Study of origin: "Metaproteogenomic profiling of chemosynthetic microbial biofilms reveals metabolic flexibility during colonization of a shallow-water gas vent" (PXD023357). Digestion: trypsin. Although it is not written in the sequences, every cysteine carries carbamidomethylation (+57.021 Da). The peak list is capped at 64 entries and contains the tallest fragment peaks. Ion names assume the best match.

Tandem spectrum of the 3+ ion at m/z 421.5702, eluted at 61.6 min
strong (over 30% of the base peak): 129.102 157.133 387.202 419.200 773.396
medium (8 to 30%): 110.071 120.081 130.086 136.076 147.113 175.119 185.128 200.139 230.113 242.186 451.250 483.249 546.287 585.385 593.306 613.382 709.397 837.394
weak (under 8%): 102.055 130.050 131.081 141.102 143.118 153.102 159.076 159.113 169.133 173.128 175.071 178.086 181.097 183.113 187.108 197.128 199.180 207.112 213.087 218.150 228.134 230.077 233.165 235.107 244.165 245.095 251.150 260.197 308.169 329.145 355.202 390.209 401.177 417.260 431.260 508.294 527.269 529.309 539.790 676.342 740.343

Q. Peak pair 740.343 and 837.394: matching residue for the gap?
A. A residue mass of 97.053, that of proline (P), matches the observed gap of 97.051.

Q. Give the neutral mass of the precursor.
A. Take the m/z, subtract 1.00728, multiply what remains by 3, and you get 1261.689 Da.

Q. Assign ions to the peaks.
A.
175.119,y1+
593.306,y5+
740.343,y6+
837.394,y7+
419.200,y7++
483.249,y8++
539.790,y9++
185.128,b2+
529.309,y5-CH4SO+
676.342,y6-CH4SO+
773.396,y7-CH4SO+
387.202,y7-CH4SO++
451.250,y8-CH4SO++
157.133,a2+

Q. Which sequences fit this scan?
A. AILKPM[Oxidation]GLM[Oxidation]TR
Chance of being right: 99%

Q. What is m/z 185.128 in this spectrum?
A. Identity of m/z 185.128: b2+ - the first 2 residues (AI), charge 1+.